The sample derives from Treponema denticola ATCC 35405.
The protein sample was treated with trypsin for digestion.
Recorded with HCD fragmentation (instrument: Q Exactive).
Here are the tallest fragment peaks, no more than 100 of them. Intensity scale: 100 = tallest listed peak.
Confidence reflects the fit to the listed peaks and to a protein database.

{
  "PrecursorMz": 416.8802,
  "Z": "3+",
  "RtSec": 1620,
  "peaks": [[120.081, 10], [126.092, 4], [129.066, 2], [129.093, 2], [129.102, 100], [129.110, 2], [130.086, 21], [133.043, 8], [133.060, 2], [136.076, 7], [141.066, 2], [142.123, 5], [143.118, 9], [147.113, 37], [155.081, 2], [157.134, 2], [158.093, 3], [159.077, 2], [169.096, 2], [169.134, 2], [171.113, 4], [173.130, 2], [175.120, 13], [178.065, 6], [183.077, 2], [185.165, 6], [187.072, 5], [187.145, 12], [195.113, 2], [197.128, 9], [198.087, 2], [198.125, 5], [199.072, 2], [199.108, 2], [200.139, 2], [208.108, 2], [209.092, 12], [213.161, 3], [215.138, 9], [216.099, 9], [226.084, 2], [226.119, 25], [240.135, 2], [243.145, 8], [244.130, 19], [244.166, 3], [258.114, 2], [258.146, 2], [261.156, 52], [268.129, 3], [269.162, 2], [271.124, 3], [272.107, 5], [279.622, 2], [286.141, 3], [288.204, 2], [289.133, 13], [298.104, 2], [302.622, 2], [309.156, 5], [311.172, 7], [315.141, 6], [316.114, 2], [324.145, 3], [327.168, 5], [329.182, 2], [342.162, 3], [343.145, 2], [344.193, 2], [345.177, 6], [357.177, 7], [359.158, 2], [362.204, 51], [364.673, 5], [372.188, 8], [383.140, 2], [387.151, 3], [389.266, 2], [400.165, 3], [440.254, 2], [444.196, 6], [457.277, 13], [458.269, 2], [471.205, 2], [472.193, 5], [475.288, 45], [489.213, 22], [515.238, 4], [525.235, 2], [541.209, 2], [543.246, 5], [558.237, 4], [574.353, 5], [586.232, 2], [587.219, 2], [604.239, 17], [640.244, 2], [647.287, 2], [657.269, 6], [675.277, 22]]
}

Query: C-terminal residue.
It is lysine (K).

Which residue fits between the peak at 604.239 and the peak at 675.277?
The spacing of 71.038 matches alanine (A), whose residue mass is 71.037.

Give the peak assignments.
129.102 -> y1-H2O, 130.086 -> y1-NH3, 133.043 -> a1, 143.118 -> internal AV-CO, 147.113 -> y1, 159.077 -> internal AD-CO, 171.113 -> internal AV, 185.165 -> internal VL-CO, 187.072 -> internal AD, 187.145 -> internal LT-CO, 197.128 -> internal LT-H2O, 198.087 -> internal TN-H2O, 213.161 -> internal VL, 215.138 -> internal LT, 216.099 -> internal TN, 240.135 -> internal KE-H2O, 243.145 -> y2-H2O, 244.130 -> y2-NH3, 258.146 -> internal KE, 261.156 -> y2, 271.124 -> b2-H2O, 272.107 -> b2-NH3, 286.141 -> internal DAV, 289.133 -> b2, 298.104 -> internal EAD-H2O, 302.622 -> b5^2, 311.172 -> internal KEA-H2O, 316.114 -> internal EAD, 329.182 -> internal KEA, 344.193 -> y3-H2O, 345.177 -> y3-NH3, 357.177 -> internal ADAV, 362.204 -> y3, 387.151 -> internal EADA, 400.165 -> b3-H2O, 457.277 -> y4-H2O, 471.205 -> b4-H2O, 475.288 -> y4, 489.213 -> b4, 543.246 -> b10-NH3^2, 574.353 -> y5, 586.232 -> b5-H2O, 587.219 -> b5-NH3, 604.239 -> b5, 647.287 -> a6, 657.269 -> b6-H2O, 675.277 -> b6

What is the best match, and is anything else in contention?
C(+57.02)KEADAVLTNK
Match probability: 99%